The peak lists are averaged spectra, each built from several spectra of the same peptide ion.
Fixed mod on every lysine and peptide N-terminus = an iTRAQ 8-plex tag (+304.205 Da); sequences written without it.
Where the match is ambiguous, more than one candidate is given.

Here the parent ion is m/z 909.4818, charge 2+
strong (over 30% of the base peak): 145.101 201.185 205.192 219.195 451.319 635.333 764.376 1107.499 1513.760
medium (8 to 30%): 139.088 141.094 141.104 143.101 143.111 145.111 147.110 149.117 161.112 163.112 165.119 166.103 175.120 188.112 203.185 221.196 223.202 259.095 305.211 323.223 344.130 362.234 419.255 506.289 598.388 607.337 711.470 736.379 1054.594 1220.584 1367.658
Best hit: GGSEEPMDLFK
Probability correct: 99%
Modified residues: only the fixed ones | Elemental formula: C66[13C]14H128N18[15N]2O25S | Intensity explained: 42% | Protein: Oligopeptidase A (prlC, P27298) | Protein's organism: Escherichia coli | Order taken from the database: P6-D8
Matched peaks: 305.21 -> whole tag, 344.13 -> internal PMD, 362.23 -> b1, 419.26 -> b2, 451.32 -> y1, 506.29 -> b3, 598.39 -> y2, 607.34 -> a4, 635.33 -> b4, 711.47 -> y3, 736.38 -> a5, 764.38 -> b5, 1054.59 -> y6, 1107.50 -> b8, 1220.58 -> b9, 1367.66 -> b10

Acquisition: Biological source: Escherichia coli. Peptides were fragmented with HCD.